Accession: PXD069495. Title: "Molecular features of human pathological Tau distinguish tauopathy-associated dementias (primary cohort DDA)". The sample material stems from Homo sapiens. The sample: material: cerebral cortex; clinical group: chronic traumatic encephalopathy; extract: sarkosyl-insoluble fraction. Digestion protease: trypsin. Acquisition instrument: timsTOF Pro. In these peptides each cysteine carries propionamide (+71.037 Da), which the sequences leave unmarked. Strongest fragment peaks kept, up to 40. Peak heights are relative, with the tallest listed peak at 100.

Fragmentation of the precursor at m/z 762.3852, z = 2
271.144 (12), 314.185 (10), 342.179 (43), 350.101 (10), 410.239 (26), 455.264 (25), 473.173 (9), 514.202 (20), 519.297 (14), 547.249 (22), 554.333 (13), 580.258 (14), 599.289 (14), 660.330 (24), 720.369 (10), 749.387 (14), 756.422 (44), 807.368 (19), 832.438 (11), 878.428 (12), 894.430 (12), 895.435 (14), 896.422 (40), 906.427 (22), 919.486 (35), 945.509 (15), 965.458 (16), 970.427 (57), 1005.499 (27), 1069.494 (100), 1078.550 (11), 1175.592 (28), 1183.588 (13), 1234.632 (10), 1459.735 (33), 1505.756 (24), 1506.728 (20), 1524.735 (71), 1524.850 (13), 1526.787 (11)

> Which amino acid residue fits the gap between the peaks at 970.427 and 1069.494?
Between the peaks lies a gap of 99.067, matching valine (V), for which the residue mass is 99.068.

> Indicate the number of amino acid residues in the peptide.
Its length is 14 residues.

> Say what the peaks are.
547.249 y5 | 660.330 y6 +I | 807.368 y7 +M[Oxidation] | 970.427 y8 +Y | 1069.494 y9 +V | 271.144 b3 +GVN | 342.179 b4 +A | 455.264 b5 +I | 554.333 b6 +V | 1234.632 b12 | 1005.499 y9-CH4SO | 314.185 a4

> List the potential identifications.
GVNAIVYM[Oxidation]IDAADR - 99%

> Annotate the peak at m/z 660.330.
The ion at m/z 660.330 is y6, corresponding to the last 6 residues (IDAADR), charge 1+.

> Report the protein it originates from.
ADP-ribosylation factor-like protein 8B (ARL8B, Q9NVJ2), residues 88 to 101.

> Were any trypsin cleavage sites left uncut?
No.